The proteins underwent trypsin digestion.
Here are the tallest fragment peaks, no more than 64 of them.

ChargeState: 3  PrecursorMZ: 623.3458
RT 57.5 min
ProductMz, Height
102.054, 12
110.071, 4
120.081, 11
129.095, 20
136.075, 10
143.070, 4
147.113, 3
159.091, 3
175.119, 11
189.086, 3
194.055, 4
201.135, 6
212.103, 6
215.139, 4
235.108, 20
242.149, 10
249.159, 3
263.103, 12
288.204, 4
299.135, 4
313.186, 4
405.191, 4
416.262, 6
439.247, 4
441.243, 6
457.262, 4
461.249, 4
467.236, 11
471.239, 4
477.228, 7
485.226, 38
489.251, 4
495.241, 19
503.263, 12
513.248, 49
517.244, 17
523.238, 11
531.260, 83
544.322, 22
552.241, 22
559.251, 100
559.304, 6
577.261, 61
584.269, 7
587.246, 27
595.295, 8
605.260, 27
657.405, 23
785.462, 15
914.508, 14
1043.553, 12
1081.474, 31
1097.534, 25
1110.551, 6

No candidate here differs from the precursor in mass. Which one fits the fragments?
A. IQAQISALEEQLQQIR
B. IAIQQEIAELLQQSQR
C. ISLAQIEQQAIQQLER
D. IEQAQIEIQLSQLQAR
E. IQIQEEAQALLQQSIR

Option: A; peptide: IQAQISALEEQLQQIR. Matching the b and y ions to the spectrum gives 11 for A, 1 for B, 1 for C, 1 for D and 3 for E.

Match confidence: secure
Assigned peaks: 175.119 y(1), 288.204 y(2), 416.262 y(3), 544.322 y(4), 657.405 y(5), 785.462 y(6), 914.508 y(7), 1043.553 y(8), 242.149 b(2), 313.186 b(3), 441.243 b(4), 102.054 E immonium